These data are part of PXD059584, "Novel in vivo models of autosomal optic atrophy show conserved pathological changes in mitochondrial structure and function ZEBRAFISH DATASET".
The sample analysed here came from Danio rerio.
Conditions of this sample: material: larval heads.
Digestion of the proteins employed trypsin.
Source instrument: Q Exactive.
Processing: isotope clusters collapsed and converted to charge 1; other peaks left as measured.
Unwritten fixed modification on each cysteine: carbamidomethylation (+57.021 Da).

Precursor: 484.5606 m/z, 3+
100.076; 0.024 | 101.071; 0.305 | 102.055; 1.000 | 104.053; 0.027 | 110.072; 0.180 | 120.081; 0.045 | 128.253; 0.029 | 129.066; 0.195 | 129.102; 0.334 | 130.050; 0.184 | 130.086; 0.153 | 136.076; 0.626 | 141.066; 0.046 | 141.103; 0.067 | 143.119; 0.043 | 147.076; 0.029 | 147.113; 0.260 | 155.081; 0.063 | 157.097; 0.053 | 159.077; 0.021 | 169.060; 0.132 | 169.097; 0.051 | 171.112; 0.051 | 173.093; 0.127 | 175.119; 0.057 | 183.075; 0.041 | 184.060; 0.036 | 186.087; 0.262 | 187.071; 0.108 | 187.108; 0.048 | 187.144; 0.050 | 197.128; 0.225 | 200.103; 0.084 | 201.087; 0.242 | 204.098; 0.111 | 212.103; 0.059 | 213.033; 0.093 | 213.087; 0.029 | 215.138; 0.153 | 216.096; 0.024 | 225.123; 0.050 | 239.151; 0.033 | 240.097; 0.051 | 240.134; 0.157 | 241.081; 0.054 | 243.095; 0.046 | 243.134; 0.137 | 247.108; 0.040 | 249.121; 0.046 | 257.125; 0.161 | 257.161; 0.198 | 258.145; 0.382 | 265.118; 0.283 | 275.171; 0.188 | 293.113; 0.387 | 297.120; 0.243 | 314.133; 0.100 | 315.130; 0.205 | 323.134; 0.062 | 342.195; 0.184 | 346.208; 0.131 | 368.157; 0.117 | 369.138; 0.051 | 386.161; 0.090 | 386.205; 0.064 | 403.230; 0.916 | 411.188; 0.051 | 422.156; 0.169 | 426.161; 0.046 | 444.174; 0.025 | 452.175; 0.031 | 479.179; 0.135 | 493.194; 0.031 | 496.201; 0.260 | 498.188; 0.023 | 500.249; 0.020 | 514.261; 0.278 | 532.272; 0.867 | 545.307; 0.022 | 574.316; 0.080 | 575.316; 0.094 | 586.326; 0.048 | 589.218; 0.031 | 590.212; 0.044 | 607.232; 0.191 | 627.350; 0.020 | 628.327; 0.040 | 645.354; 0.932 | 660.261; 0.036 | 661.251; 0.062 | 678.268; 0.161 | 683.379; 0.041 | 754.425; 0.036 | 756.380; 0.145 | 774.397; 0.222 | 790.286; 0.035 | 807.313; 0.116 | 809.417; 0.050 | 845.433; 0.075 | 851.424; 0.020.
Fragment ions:
imm Q: 101.071
imm E: 102.055
internal-GA: 129.066
y1-H2O: 129.102
y1-NH3: 130.086
imm Y: 136.076
y1: 147.113
internal-EG-CO: 159.077
internal-EG-H2O: 169.060
internal-AE-CO: 173.093
internal-AE-H2O: 183.075
internal-GQ: 186.087
internal-EG: 187.071
internal-QA: 200.103
internal-AE: 201.087
internal-EL-CO: 215.138
internal-EL-H2O: 225.123
internal-EL: 243.134
internal-GQA: 257.125
y2-H2O: 257.161
y2-NH3: 258.145
a2: 265.118
y2: 275.171
b2: 293.113
internal-EGQ-H2O: 297.120
internal-EGQ: 315.130
y3: 346.208
y4-NH3: 386.205
y4: 403.230
b3: 422.156
internal-EEGQ: 444.174
b4: 479.179
y5-H2O: 514.261
y5: 532.272
b5-H2O: 589.218
b5-NH3: 590.212
b5: 607.232
y6-H2O: 627.350
y6-NH3: 628.327
y6: 645.354
b6-H2O: 660.261
b6-NH3: 661.251
b6: 678.268
y7-H2O: 756.380
y7: 774.397
b7-NH3: 790.286
b7: 807.313
y8: 845.433
Best hit: YEEGQAELEGAQK
ID confidence: confident, 99%
Modified residues: none
Molecular formula: C61H94N16O25
Error: +1.6 ppm
Intensity explained: 76%
Order not fixed by the main ion series: Y1-E2